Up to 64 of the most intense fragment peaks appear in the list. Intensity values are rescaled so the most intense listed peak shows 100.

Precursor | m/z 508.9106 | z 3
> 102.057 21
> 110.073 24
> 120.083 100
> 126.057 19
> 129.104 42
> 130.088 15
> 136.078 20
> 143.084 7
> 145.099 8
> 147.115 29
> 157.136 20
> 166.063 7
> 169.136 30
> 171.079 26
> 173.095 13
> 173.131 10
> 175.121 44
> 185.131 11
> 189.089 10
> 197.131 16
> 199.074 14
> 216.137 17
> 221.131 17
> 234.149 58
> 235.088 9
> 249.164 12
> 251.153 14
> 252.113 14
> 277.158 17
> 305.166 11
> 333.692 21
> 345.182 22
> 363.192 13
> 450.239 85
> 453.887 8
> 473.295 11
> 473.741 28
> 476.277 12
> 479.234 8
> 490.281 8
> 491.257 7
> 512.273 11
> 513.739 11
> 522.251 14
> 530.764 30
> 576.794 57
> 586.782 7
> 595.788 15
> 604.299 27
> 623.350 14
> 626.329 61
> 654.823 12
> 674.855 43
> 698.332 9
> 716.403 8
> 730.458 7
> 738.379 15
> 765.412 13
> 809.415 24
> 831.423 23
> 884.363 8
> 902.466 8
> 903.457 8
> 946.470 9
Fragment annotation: y1 +K 147.115; y2 +S 234.149; y3 +E 363.192; y4 +L 476.277; y5 +F 623.350; y6 +D 738.379; y7 +A 809.415; y8 +H 946.470; y8^2 473.741; y9^2 +N 530.764; y10^2 +F 604.299; y11^2 +T 654.823; y1-H2O 129.104; y1-NH3 130.088; y2-H2O 216.137; y3-H2O 345.182; y3-H2O^2 173.095; y9-NH3^2 522.251; y10-NH3^2 595.788; b2-H2O 199.074; b8-H2O 884.363; a1 102.057; a2 189.089; internal-NH 252.113; imm H 110.073; imm F 120.083
Peptide candidates:
* ESTFNHADFLESK	0.99
Calculated monoisotopic mass: 1523.6892 Da | Precursor mass error: +13.6 ppm | Share of listed intensity explained: 46% | Backbone bonds with an ion: 11 of 12

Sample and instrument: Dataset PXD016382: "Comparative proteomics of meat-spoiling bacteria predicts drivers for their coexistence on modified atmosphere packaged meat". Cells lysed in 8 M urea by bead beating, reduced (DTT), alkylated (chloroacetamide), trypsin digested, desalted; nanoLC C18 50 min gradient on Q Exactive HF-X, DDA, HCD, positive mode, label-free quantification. Sample conditions: material: bacterial cells; medium: meat simulation medium; time: exponential growth phase. The peptides result from digestion with trypsin. How were the spectra acquired? On Q Exactive HF-X, using HCD.